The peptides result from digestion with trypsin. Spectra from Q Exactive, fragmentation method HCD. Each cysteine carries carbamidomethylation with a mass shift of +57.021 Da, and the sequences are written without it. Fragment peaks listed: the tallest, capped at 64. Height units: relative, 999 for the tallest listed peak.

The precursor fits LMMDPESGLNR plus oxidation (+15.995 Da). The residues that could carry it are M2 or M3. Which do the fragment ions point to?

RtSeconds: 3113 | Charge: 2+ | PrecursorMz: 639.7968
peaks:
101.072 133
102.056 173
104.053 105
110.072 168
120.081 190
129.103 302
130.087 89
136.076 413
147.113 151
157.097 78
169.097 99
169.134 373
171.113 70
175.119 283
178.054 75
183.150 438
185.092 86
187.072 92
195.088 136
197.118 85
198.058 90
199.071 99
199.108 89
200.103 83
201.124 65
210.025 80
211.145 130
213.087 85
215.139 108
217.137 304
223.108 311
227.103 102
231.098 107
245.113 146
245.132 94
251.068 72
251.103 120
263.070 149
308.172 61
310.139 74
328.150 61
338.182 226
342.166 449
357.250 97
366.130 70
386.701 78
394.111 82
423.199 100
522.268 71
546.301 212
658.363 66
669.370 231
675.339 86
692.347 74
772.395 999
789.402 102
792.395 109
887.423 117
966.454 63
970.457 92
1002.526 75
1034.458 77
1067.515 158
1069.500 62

M3, not M2, is consistent with b2 at 245.132 and y9 at 1034.458. The modification is assigned to M3: LMM[+15.9949]DPESGLNR.

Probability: 0.99
Annotation:
102.056: E immonium
104.053: M immonium
175.119: y1
217.137: a2
245.132: b2
386.701: y7++
394.111: internal-MM[+15.9949]D
546.301: y5
675.339: y6
772.395: y7
887.423: y8
970.457: y9-CH4SO
1034.458: y9